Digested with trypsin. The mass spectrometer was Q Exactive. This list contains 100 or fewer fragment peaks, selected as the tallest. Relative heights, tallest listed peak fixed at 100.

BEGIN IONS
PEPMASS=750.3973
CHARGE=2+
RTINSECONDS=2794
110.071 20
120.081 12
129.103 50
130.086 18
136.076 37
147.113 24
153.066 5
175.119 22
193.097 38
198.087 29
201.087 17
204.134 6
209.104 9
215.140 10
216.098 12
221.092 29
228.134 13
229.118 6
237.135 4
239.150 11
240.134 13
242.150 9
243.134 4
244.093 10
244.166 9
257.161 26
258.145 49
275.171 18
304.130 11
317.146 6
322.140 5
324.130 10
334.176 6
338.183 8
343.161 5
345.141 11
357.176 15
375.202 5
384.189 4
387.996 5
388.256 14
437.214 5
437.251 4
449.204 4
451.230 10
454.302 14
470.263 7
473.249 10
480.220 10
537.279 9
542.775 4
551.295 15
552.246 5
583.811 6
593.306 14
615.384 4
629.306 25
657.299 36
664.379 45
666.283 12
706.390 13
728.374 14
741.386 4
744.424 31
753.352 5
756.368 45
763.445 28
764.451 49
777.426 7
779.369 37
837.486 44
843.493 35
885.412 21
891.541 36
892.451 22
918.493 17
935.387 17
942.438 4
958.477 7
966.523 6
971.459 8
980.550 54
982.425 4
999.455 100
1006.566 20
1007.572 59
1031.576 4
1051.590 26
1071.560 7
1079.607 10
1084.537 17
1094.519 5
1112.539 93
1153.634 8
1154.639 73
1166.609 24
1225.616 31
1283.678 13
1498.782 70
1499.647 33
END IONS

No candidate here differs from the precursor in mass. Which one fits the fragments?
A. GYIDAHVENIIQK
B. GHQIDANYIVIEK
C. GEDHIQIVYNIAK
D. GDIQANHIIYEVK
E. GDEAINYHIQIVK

Candidate A.

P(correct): 0.99
Annotation: 147.113 y1, 275.171 y2, 388.256 y3, 615.384 y5, 744.424 y6, 843.493 y7, 980.550 y8, 1051.590 y9, 1166.609 y10, 583.811 y10++, 221.092 b2, 334.176 b3, 449.204 b4, 657.299 b6, 756.368 b7, 885.412 b8, 999.455 b9, 1112.539 b10, 1225.616 b11, 129.103 y1-H2O, 130.086 y1-NH3, 257.161 y2-H2O, 258.145 y2-NH3, 982.425 b9-NH3, 1094.519 b10-H2O, 193.097 a2, 629.306 a6, 728.374 a7, 971.459 a9, 1084.537 a10, 741.386 precursor-H2O++, 324.130 DAH internal, 343.161 VEN internal, 357.176 ENI internal, 437.214 IDAH internal, 470.263 ENII internal, 480.220 HVEN internal, 110.071 Imm-H, 136.076 Imm-Y